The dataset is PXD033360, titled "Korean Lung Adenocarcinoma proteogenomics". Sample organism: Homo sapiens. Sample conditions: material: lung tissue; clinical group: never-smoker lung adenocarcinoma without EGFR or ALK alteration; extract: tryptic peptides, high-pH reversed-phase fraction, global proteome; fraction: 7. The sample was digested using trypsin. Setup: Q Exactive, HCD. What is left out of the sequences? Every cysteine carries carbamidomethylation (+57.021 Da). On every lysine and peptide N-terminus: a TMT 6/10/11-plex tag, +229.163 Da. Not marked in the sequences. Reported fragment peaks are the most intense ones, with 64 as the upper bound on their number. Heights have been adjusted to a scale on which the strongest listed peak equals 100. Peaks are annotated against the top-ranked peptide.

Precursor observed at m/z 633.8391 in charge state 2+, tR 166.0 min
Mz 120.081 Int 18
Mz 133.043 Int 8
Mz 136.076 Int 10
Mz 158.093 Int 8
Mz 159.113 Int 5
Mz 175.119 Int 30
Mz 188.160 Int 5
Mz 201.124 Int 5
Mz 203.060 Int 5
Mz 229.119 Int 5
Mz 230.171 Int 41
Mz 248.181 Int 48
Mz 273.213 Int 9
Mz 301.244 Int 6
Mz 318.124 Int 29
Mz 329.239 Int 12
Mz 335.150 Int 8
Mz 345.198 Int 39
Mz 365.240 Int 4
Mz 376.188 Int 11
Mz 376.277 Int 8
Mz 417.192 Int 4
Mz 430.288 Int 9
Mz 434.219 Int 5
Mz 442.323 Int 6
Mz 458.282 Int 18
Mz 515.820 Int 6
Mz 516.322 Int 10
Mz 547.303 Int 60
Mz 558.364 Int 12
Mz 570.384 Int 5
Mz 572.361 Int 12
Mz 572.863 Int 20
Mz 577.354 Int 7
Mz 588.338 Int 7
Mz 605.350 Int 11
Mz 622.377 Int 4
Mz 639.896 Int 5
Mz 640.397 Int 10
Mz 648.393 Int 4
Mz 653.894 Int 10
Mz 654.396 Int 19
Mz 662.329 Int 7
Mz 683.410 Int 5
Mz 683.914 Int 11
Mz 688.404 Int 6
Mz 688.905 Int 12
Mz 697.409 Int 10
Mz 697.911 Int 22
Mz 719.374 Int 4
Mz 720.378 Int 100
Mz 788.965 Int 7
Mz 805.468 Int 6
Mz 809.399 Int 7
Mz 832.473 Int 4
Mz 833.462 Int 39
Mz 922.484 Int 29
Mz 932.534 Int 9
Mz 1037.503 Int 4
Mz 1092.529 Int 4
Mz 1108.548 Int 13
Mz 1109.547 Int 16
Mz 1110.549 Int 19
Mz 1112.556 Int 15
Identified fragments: immonium F at 120.081; immonium C(cam) at 133.043; y1-NH3+ at 158.093; y1+ at 175.119; int. DL-CO at 201.124; int. DL at 229.119; cleaved tag at 230.171; y2-NH3+ at 318.124; y2+ at 335.150; b1+ at 345.198; int. LFD at 376.188; y3-NH3+ at 417.192; a2+ at 430.288; y3+ at 434.219; b2+ at 458.282; y4+ at 547.303; a3+ at 577.354; b3+ at 605.350; y5+ at 662.329; b4+ at 720.378; a5+ at 805.468; y6+ at 809.399; b5+ at 833.462; y7+ at 922.484; b6+ at 932.534
Peptide matches:
- DLFDLVCR 0.99
Formula: C53[13C]4H92N13[15N]O16S | Calculated mass: 1265.6641 Da | Mass error: -0.4 ppm | Bond coverage: 7 of 7 | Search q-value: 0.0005 | Organism: Homo sapiens | Order not shown by the fragments: none